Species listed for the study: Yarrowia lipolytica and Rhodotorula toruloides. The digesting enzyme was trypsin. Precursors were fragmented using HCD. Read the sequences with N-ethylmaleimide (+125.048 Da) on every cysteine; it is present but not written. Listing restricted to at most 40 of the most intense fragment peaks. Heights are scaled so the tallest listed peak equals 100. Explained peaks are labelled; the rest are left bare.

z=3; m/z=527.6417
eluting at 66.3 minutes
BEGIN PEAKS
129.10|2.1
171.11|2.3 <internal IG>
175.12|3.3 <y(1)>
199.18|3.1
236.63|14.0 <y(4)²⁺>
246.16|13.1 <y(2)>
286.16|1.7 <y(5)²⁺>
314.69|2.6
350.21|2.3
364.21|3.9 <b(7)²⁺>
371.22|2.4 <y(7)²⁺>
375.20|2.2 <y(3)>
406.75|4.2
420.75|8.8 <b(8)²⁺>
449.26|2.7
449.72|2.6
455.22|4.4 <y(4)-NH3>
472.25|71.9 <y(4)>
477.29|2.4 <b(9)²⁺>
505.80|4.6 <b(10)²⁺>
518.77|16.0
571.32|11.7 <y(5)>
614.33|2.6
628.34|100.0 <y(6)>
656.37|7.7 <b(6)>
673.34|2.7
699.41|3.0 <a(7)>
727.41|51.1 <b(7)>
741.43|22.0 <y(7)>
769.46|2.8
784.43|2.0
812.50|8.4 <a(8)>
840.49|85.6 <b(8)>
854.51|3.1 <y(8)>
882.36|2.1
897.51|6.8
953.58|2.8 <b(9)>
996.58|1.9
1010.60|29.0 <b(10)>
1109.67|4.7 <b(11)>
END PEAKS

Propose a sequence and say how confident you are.
  AIRDSLALIGVPEAR (0.99)

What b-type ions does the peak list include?
b6, b7, b8, b9, b10 and b11.

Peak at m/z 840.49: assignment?
You are looking at b(8) at m/z 840.49, which corresponds to the first 8 residues (AIRDSLAL), charge 1+.

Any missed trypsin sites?
1, on the C-terminal side of R3.

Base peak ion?
That's y(6) at m/z 628.34, in other words the last 6 residues (GVPEAR), charge 1+.